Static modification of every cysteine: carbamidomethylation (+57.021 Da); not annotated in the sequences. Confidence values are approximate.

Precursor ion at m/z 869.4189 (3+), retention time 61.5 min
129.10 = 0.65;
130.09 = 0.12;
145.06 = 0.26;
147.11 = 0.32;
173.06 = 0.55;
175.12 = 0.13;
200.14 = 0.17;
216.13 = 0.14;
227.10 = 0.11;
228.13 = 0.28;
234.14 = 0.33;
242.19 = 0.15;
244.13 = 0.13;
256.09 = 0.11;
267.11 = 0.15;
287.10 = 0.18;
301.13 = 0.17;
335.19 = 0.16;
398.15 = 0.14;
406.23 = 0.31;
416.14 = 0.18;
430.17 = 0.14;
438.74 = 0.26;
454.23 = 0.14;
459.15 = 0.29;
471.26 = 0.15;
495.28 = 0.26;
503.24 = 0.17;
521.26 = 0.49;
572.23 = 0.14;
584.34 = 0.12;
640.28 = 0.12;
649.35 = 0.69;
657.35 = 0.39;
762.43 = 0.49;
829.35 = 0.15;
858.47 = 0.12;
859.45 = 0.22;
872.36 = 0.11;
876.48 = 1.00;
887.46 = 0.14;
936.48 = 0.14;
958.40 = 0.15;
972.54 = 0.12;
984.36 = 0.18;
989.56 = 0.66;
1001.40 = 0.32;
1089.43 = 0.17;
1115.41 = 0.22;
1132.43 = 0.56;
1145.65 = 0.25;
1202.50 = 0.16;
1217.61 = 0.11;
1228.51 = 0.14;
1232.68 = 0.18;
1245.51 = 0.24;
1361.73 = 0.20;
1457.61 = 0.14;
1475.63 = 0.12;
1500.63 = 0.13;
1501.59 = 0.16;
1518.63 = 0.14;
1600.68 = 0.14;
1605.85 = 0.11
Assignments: 147.11 is y1, 234.14 is y2, 335.19 is y3, 406.23 is y4, 521.26 is y5, 649.35 is y6, 762.43 is y7, 876.48 is y8, 438.74 is y8^2, 989.56 is y9, 495.28 is y9^2, 1145.65 is y11, 1232.68 is y12, 1361.73 is y13, 1605.85 is y15, 936.48 is y17^2, 173.06 is b1, 459.15 is b4, 572.23 is b5, 1001.40 is b8, 1132.43 is b9, 1245.51 is b10, 129.10 is y1-H2O, 130.09 is y1-NH3, 216.13 is y2-H2O, 503.24 is y5-H2O, 858.47 is y8-H2O, 859.45 is y8-NH3, 972.54 is y9-NH3, 984.36 is b8-NH3, 1115.41 is b9-NH3, 1501.59 is b13-NH3, 145.06 is a1, 200.14 is internal IN-CO, 228.13 is internal IN, 242.19 is internal LK, 244.13 is internal KD, 267.11 is internal HE, 287.10 is internal GND, 301.13 is internal YH, 398.15 is internal HEM, 430.17 is internal YHE, 471.26 is internal NLKD
Peptide call: [Carbamyl]-EGNDLYHEMIESGVINLKDATSK
ID confidence: firm, 99%
Alternatives: none in contention
Elemental formula: C110H176N30O41S
Monoisotopic mass: 2605.2330 Da
Backbone bonds with an ion: 18 of 22
Organism: Homo sapiens
Neutral mass: 2605.235 Da

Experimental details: The sample derives from Homo sapiens. Conditions of this sample: clinical group: histologically normal; time: fetal; material: heart; extract: basic reversed-phase peptide fractionation; method: basic reversed-phase fractionation, LTQ Orbitrap Elite; fraction: 04. Protease: trypsin. These are HCD spectra.